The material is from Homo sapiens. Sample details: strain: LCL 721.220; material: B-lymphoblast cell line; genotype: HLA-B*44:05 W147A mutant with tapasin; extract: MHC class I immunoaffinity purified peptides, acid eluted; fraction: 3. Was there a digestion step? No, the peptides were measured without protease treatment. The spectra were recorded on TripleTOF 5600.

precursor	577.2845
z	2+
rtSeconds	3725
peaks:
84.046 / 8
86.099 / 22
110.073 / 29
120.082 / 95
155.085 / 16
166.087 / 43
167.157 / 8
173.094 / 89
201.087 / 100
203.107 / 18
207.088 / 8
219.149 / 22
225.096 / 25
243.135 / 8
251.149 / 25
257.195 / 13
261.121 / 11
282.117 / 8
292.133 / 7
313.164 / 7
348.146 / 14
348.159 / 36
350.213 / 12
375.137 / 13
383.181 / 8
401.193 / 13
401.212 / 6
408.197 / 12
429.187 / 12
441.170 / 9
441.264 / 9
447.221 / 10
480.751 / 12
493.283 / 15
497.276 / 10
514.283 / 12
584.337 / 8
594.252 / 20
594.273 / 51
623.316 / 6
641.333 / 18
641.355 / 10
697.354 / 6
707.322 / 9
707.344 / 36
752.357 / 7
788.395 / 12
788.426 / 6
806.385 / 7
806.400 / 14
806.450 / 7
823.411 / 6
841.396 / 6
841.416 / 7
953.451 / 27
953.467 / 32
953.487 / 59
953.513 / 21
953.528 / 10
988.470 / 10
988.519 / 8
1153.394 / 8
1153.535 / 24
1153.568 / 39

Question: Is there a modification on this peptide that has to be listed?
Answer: No, none to report.

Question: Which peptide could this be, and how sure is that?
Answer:
- AEFVIHSGFF 0.99

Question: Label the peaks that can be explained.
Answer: {"E-18 immonium": 84.046, "L/I immonium": 86.099, "H immonium": 110.073, "F immonium": 120.082, "y1": 166.087, "a2": 173.094, "b2": 201.087, "internal-HS-18": 207.088, "internal-HS": 225.096, "internal-IH": 251.149, "internal-HSG": 282.117, "internal-SGF": 292.133, "y2": 313.164, "b3": 348.159, "internal-VIH": 350.213, "internal-HSGF": 429.187, "b4": 447.221, "y5": 594.273, "b6": 697.354, "y6": 707.344, "y7-18": 788.395, "y7": 806.400, "b8-18": 823.411, "b8": 841.416, "y8": 953.487, "b9": 988.470, "precursor": 1153.568}

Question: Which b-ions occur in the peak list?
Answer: b2, b3, b4, b6, b8 and b9.

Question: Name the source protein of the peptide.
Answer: Actin-histidine N-methyltransferase (SETD3, Q86TU7), residues 319 to 328.